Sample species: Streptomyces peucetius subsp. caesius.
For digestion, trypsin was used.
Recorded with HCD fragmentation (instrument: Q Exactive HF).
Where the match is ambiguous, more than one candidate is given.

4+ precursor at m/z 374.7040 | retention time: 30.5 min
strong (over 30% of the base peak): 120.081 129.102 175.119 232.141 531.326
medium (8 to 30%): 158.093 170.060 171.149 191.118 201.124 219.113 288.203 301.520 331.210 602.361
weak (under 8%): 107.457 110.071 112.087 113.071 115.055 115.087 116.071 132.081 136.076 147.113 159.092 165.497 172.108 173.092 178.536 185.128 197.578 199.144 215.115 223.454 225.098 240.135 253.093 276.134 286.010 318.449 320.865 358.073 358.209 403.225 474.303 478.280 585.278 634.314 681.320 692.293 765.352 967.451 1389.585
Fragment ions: y1 +R = 175.12; y2 +G = 232.14; y3 +V = 331.21; y4 +F = 478.28; y7 +DGD = 765.35; y10 2+ +FEK = 585.28; b2 +VV = 199.14; b4 +KF = 474.30; y1-NH3 = 158.09; y2-NH3 = 215.12; a2 = 171.15; R-NH3 immonium = 112.09; F immonium = 120.08
Putative peptide: VVKFEKDGDFVGR, 0.99
Monoisotopic mass: 1494.7831 Da
Intensity explained: 43%
Bonds covered: 8 of 12
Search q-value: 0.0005
Order taken from the database: E5-K6, D7-D9